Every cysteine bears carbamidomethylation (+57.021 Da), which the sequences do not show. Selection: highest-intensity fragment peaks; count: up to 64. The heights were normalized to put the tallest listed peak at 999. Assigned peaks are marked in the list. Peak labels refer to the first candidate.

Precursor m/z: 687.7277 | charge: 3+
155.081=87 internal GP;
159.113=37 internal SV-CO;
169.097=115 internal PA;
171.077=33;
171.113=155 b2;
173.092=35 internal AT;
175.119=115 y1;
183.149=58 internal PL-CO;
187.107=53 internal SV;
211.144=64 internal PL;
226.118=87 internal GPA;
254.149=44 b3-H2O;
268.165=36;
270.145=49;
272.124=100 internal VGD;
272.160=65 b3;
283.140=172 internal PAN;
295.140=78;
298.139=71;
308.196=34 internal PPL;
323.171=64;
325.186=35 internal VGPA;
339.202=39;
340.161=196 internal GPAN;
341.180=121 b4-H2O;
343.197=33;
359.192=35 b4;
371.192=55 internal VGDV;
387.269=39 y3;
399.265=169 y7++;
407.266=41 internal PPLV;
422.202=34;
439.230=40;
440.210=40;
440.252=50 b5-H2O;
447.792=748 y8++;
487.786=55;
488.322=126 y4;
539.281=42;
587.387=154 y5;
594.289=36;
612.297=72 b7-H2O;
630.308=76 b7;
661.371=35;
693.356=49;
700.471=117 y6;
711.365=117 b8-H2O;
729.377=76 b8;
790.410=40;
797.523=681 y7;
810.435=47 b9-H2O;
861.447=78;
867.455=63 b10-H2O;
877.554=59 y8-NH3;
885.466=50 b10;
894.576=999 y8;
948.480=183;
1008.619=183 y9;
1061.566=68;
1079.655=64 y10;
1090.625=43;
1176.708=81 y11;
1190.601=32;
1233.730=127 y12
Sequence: VATSVGDVVGPANPPLVTLVR
Reliability: very high
Mods: none
Molecular formula: C92H157N25O28
Theoretical neutral mass: 2060.1630 Da
Precursor error: -0.8 ppm
Protein's organism: Ruegeria pomeroyi
Neutral mass: 2060.161 Da
Stretches of unproven order: V1-A2, V5-D7, L19-V20

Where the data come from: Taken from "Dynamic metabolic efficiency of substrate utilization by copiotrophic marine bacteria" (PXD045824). The study's record names Alteromonas macleodii and Ruegeria pomeroyi DSS-3. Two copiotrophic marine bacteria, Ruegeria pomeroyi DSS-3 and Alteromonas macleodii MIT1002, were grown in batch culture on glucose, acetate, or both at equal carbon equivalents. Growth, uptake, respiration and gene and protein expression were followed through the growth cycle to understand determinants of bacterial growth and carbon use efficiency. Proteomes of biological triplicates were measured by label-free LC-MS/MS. Conditions of this sample: strain: DSS-3; material: cells; medium: acetate. Digest: trypsin. The mass spectrometer used for acquisition was Orbitrap Fusion.